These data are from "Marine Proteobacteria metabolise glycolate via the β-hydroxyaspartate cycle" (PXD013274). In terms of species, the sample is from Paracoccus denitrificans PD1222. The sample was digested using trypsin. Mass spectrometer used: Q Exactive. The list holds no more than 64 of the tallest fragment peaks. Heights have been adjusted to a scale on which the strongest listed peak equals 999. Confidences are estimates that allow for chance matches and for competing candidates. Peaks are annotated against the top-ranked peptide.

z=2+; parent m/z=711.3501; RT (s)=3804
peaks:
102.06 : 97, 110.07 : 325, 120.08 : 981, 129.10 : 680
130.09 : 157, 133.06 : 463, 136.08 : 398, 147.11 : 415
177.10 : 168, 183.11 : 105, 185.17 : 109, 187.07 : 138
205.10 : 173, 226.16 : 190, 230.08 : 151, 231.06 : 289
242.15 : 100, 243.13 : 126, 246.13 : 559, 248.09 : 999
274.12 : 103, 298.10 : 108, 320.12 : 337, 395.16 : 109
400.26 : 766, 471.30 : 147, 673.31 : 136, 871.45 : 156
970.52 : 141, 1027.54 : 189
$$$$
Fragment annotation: {"102.06": "E immonium", "120.08": "F immonium", "133.06": "y1", "177.10": "int. GF-CO", "183.11": "b2-NH3", "205.10": "int. GF", "230.08": "y2-H2O", "231.06": "y2-NH3", "243.13": "int. EL", "248.09": "y2", "320.12": "int. GFD", "395.16": "y3", "871.45": "b9", "970.52": "b10", "1027.54": "b11"}
Candidates:
1. KAASELAEAVGFDN [probable, 90%]
Modifications: none
Monoisotopic mass: 1420.6834 Da
Precursor error: +1.6 ppm
Intensity explained: 51%
Bond coverage: 5 of 13
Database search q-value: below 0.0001
Protein: Extracellular solute-binding protein, family 1 (Pden_4447, A1BAG7)
Protein positions: 324-337
Taxon: Paracoccus denitrificans
Order taken from the database: K1-A9